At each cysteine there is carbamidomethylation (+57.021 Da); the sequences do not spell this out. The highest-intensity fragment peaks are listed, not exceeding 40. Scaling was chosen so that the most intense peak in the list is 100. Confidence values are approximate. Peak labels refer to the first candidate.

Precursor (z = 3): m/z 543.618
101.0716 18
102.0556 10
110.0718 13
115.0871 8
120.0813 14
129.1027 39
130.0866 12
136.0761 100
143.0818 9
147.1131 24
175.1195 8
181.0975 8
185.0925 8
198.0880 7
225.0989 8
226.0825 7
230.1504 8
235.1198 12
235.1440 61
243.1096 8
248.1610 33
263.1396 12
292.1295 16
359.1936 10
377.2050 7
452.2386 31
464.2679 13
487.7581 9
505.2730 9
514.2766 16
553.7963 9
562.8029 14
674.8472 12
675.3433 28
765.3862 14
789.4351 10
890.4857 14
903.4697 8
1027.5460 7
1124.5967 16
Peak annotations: 147.1131 [y_1]; 248.1610 [y_2]; 377.2050 [y_3]; 789.4351 [y_7]; 890.4857 [y_8]; 1027.5460 [y_9]; 514.2766 [y_9^2]; 1124.5967 [y_10]; 562.8029 [y_10^2]; 765.3862 [y_13^2]; 263.1396 [b_2]; 129.1027 [y_1-18]; 130.0866 [y_1-17]; 230.1504 [y_2-18]; 359.1936 [y_3-18]; 505.2730 [y_9-18^2]; 553.7963 [y_10-18^2]; 674.8472 [y_12-18^2]; 675.3433 [y_12-17^2]; 235.1440 [a_2]; 235.1198 [internal PH]; 243.1096 [internal QN]; 292.1295 [internal YQ]; 101.0716 [immonium Q]; 102.0556 [immonium E]; 110.0718 [immonium H]; 136.0761 [immonium Y]
Best hit: VYQNPHTGELIETK
Certainty: 0.99
Chemical formula: C72H113N19O24; Calculated monoisotopic mass: 1627.8206 Da; Explained intensity: 79%

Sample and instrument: Proteins were cut into peptides with trypsin. Run on Q Exactive, fragmented with HCD.